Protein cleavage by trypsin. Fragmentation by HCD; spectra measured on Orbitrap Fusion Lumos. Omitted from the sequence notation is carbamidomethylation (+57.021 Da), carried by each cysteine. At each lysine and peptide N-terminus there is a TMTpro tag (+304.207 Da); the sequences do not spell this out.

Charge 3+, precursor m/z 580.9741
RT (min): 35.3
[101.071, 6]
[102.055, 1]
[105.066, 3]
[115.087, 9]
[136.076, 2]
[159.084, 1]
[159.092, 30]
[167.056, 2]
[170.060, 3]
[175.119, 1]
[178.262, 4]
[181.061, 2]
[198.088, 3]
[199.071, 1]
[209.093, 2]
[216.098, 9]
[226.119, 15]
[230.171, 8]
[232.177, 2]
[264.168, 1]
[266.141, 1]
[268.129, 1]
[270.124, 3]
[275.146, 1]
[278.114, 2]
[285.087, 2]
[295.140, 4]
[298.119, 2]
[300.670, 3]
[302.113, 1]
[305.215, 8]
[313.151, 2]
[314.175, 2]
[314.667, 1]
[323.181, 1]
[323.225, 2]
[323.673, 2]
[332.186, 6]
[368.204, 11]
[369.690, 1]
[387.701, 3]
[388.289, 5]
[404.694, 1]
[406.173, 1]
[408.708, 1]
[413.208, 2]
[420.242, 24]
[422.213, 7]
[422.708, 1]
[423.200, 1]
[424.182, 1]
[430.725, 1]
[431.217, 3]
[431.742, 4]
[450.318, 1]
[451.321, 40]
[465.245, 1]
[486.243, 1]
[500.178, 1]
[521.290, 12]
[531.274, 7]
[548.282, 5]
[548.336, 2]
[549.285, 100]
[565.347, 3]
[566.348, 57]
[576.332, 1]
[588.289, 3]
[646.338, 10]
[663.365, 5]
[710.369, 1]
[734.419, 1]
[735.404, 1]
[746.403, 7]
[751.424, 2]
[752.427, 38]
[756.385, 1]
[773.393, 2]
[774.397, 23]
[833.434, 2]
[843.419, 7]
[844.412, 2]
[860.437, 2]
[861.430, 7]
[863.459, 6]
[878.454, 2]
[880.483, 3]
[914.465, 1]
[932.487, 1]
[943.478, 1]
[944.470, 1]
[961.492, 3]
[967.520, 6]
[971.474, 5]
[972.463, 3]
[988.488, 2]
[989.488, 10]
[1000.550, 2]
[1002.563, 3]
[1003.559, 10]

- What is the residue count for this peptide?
  9 residues in total.

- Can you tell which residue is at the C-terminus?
  The residue is lysine (K).

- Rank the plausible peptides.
  DEPQSQWDK
P(correct): 99%
Close rivals: nothing close

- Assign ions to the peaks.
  {"451.321": "y1", "566.348": "y2", "752.427": "y3", "880.483": "y4", "967.520": "y5", "420.242": "b1", "549.285": "b2", "646.338": "b3", "774.397": "b4", "861.430": "b5", "989.488": "b6", "548.336": "y2-H2O", "734.419": "y3-H2O", "735.404": "y3-NH3", "368.204": "y3-NH3++", "863.459": "y4-NH3", "431.742": "y4-H2O++", "531.274": "b2-H2O", "756.385": "b4-H2O", "843.419": "b5-H2O", "971.474": "b6-H2O", "972.463": "b6-NH3", "521.290": "a2", "746.403": "a4", "833.434": "a5", "961.492": "a6", "198.088": "internal QS-H2O", "216.098": "internal QS", "226.119": "internal PQ", "295.140": "internal PQS-H2O", "302.113": "internal WD", "313.151": "internal PQS", "101.071": "imm. Q", "102.055": "imm. E", "159.092": "imm. W", "305.215": "tag ion"}

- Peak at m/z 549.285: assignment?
  m/z 549.285 is labelled b2, which refers to the first 2 residues (DE), charge 1+.

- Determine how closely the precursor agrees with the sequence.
  With a calculated m/z of 580.9731, the error comes to +1.7 ppm.